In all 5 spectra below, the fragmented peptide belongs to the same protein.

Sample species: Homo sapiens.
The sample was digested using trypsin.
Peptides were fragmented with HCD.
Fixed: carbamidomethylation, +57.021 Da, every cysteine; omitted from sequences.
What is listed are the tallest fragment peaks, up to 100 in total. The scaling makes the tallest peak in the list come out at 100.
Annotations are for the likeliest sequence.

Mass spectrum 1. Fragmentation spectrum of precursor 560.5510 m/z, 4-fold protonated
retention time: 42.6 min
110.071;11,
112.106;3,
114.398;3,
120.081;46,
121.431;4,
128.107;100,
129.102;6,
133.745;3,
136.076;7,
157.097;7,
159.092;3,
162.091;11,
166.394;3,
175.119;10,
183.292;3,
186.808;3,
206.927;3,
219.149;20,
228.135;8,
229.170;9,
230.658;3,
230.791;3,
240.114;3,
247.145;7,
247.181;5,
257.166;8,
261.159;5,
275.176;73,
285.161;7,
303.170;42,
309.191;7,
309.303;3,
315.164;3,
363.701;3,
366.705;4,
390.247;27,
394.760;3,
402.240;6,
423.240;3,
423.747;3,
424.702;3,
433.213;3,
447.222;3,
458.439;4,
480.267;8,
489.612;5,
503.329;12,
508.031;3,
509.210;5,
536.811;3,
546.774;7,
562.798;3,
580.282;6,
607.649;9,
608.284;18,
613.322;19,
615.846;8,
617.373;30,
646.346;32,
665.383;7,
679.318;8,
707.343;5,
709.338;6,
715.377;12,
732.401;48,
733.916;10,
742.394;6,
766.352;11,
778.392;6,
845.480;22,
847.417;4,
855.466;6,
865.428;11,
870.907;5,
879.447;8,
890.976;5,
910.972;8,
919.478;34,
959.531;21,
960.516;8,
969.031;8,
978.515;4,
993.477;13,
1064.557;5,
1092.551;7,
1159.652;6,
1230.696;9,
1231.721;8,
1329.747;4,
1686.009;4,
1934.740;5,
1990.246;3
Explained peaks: 175.119 y1 | 390.247 y3 | 503.329 y4 | 617.373 y5 | 309.191 y5++ | 732.401 y6 | 366.705 y6++ | 845.480 y7 | 423.240 y7++ | 959.531 y8 | 480.267 y8++ | 536.811 y9++ | 1159.652 y10 | 1230.696 y11 | 615.846 y11++ | 1329.747 y12 | 665.383 y12++ | 733.916 y13++ | 489.612 y13+++ | 855.466 y15++ | 890.976 y16++ | 919.478 y17++ | 613.322 y17+++ | 969.031 y18++ | 646.346 y18+++ | 303.170 b2 | 402.240 b3 | 715.377 y6-NH3 | 910.972 y17-NH3++ | 960.516 y18-NH3++ | 285.161 b2-H2O | 128.107 a1 | 275.176 a2 | 129.102 internal VG-CO | 157.097 internal VG | 219.149 internal FV-CO | 228.135 internal LN | 247.145 internal FV | 315.164 internal SLN | 110.071 imm(H) | 120.081 imm(F)
Top candidate: [Acetyl]-LFVGAENHVASLNLDNISKR
Certainty: 0.99
Next best: none close

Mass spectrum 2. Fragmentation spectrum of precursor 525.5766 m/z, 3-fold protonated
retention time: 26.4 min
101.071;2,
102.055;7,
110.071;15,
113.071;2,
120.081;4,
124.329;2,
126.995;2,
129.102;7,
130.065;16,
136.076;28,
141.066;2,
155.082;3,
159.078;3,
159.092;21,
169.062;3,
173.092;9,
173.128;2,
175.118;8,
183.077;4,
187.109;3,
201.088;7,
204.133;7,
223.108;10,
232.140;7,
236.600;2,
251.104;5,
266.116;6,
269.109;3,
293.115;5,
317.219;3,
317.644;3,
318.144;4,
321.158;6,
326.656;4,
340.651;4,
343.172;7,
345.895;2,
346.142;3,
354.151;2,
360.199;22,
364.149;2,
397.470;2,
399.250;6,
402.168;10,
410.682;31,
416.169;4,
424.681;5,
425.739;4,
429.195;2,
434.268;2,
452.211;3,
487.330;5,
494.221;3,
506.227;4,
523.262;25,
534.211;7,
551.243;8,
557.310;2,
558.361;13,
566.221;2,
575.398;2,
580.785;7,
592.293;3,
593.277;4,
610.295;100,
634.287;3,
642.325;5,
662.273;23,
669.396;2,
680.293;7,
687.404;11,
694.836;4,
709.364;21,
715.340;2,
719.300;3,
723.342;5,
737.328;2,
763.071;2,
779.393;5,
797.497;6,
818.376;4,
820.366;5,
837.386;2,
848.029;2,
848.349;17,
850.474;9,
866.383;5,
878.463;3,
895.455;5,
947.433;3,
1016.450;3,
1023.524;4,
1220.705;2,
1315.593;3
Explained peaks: 175.118 y1 | 232.140 y2 | 360.199 y3 | 523.262 y4 | 610.295 y5 | 709.364 y6 | 895.455 y7 | 580.785 y9++ | 694.836 y11++ | 723.342 y12++ | 680.293 b6 | 340.651 b6++ | 343.172 y3-NH3 | 506.227 y4-NH3 | 592.293 y5-H2O | 593.277 y5-NH3 | 169.062 b2-H2O | 266.116 b3-H2O | 534.211 b5-H2O | 662.273 b6-H2O | 848.349 b7-H2O | 424.681 b7-H2O++ | 947.433 b8-H2O | 102.055 a1 | 159.078 a2 | 155.082 internal GP | 187.109 internal VS | 223.108 internal SY-CO | 251.104 internal SY | 269.109 internal MH | 494.221 internal PMHQ | 101.071 imm(Q) | 110.071 imm(H) | 136.076 imm(Y) | 159.092 imm(W)
Top candidate: EGPMHQWVSYQGR
Certainty: 0.99
Next best: none close

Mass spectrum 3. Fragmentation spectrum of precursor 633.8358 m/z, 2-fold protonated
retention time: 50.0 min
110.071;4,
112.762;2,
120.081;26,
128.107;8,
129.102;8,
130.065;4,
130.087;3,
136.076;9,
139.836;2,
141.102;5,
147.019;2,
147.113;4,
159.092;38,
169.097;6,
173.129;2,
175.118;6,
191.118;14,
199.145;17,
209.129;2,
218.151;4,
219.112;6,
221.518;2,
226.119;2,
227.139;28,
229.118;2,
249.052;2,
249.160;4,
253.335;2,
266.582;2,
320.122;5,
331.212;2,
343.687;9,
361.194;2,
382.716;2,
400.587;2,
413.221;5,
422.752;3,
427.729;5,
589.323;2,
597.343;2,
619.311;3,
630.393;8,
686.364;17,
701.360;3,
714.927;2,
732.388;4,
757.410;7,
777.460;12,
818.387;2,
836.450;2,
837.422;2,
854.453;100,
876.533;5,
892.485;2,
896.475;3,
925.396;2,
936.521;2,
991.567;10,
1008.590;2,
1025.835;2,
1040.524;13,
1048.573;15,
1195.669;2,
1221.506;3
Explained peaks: 175.118 y1 | 361.194 y2 | 686.364 y5 | 343.687 y5++ | 757.410 y6 | 854.453 y7 | 427.729 y7++ | 1040.524 y8 | 227.139 b2 | 413.221 b3 | 836.450 y7-H2O | 837.422 y7-NH3 | 209.129 b2-H2O | 128.107 a1 | 199.145 a2 | 141.102 internal PA-CO | 169.097 internal PA | 229.118 internal VE | 159.092 imm(W)
Top candidate: [Acetyl]-LAWPAPVEWR
Certainty: 0.99
Next best: none close

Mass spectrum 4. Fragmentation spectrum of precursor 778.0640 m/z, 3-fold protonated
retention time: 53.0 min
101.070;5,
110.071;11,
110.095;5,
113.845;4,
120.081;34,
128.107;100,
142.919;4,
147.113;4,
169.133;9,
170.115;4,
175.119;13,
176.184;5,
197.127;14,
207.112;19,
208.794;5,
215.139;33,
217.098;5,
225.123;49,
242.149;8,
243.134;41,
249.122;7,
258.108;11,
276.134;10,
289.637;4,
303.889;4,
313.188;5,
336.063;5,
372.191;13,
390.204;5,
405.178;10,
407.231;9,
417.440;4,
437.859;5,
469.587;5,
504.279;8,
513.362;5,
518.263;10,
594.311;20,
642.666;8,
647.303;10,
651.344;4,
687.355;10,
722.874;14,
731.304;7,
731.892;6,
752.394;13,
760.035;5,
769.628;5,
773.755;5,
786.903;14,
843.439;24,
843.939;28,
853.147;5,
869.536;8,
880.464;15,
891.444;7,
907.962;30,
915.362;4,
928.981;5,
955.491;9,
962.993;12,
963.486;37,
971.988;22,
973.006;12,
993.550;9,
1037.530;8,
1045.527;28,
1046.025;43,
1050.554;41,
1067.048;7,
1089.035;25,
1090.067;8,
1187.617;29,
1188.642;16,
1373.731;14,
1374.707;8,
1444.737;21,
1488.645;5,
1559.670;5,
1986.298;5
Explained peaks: 175.119 y1 | 504.279 y4 | 651.344 y5 | 752.394 y6 | 880.464 y7 | 993.550 y8 | 1050.554 y9 | 1187.617 y10 | 594.311 y10++ | 687.355 y11++ | 1444.737 y12 | 722.874 y12++ | 786.903 y13++ | 843.439 y14++ | 907.962 y15++ | 971.988 y16++ | 1045.527 y17++ | 1089.035 y18++ | 243.134 b2 | 390.204 b3 | 518.263 b4 | 647.303 b5 | 962.993 y16-H2O++ | 963.486 y16-NH3++ | 225.123 b2-H2O | 372.191 b3-H2O | 128.107 a1 | 215.139 a2 | 242.149 internal LQ | 249.122 internal TF | 258.108 internal QE | 276.134 internal FQ | 313.188 internal LQA | 405.178 internal FQE | 101.070 imm(Q) | 110.071 imm(H) | 120.081 imm(F) | 843.939 y14++ M+1 | 1046.025 y17++ M+1
Top candidate: [Acetyl]-LSFQELQAWHGLQTFSLER
Certainty: 0.99
Next best: none close

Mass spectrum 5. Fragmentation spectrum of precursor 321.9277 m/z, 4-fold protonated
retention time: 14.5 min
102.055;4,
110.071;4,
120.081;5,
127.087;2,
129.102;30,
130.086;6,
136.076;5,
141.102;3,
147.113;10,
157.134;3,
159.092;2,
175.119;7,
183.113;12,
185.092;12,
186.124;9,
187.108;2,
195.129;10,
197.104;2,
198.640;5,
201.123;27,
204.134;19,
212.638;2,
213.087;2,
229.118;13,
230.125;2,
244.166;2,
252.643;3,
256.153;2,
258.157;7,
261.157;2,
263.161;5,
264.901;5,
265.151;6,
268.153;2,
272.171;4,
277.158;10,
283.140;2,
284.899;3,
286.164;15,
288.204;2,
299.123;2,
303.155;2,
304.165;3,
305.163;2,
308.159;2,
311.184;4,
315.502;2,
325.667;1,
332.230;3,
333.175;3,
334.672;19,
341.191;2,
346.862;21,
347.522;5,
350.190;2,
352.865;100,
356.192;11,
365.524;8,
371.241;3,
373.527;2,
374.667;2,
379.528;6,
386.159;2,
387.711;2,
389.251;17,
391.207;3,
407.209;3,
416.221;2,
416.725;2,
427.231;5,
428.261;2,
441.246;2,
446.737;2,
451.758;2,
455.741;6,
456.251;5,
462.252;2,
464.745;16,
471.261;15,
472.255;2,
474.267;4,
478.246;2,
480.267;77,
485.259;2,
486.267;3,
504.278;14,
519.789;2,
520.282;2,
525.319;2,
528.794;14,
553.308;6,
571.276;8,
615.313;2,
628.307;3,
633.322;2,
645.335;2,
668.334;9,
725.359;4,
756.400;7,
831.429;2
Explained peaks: 147.113 y1 | 204.134 y2 | 332.230 y3 | 389.251 y4 | 195.129 y4++ | 504.278 y5 | 252.643 y5++ | 633.322 y6 | 451.758 y8++ | 480.267 y9++ | 528.794 y10++ | 352.865 y10+++ | 264.901 y10++++ | 229.118 b2 | 129.102 y1-H2O | 130.086 y1-NH3 | 186.124 y2-H2O | 187.108 y2-NH3 | 371.241 y4-H2O | 486.267 y5-H2O | 615.313 y6-H2O | 471.261 y9-H2O++ | 519.789 y10-H2O++ | 520.282 y10-NH3++ | 308.159 b3-H2O | 201.123 a2 | 185.092 internal DP-CO | 213.087 internal DP | 311.184 internal PGR | 553.308 internal PGRIE | 668.334 internal PGRIED | 102.055 imm(E) | 265.151 y10++++ M+1
Top candidate: LDPGRIEDGKGK
Certainty: 0.99
Next best: none close

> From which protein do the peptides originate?
Semaphorin-3B (SEMA3B, Q13214).

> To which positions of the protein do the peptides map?
LSFQELQAWHGLQTFSLER (33-51), LFVGAENHVASLNLDNISKR (67-86), LAWPAPVEWR (90-99), LDPGRIEDGKGK (156-167), EGPMHQWVSYQGR (359-371).

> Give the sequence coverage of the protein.
The sequence coverage is 74 of 749 residues, equal to 10%.